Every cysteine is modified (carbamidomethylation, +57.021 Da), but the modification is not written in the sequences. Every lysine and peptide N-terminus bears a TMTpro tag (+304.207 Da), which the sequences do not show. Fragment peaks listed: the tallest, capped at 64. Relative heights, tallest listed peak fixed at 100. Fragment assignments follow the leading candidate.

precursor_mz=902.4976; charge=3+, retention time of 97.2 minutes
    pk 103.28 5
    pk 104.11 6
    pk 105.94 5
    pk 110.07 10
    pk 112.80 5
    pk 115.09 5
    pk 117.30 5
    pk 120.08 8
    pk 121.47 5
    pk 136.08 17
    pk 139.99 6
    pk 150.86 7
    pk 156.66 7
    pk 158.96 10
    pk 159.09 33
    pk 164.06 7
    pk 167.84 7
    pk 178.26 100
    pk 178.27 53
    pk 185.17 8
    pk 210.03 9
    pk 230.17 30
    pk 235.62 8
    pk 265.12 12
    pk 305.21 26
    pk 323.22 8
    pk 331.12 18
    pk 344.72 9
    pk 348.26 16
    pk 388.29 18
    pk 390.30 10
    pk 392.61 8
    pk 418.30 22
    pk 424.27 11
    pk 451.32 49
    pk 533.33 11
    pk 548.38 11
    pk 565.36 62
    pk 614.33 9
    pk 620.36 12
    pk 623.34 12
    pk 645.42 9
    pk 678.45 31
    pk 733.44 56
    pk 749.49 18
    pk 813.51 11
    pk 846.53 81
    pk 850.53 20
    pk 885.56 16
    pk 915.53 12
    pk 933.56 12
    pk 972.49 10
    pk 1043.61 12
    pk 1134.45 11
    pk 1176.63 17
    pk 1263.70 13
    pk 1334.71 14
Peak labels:
- 451.32: y1
- 565.36: y2
- 678.45: y3
- 749.49: y4
- 850.53: y5
- 418.30: b1
- 533.33: b2
- 620.36: b3
- 733.44: b4
- 846.53: b5
- 933.56: b6
- 1334.71: b10
- 1043.61: b7-H2O
- 390.30: a1
- 265.12: YT internal
- 331.12: SQD internal
- 136.08: imm Y
- 159.09: imm W
- 305.21: cleaved tag
Candidate peptides:
#1 IDSIISQDSAWYTATAINK, 0.99
Chemical formula: C109[13C]14H195N25[15N]4O38
Calculated monoisotopic mass: 2704.4569 Da
Error: +5.2 ppm
Matched intensity: 51%
Bond coverage: 12 of 18
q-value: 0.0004
Species: Mus musculus
Observed mass: 2704.471 Da

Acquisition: The material is from Mus musculus. The sample: material: heart. Protein cleavage by trypsin. Precursors were fragmented using HCD; instrument: Orbitrap Fusion Lumos.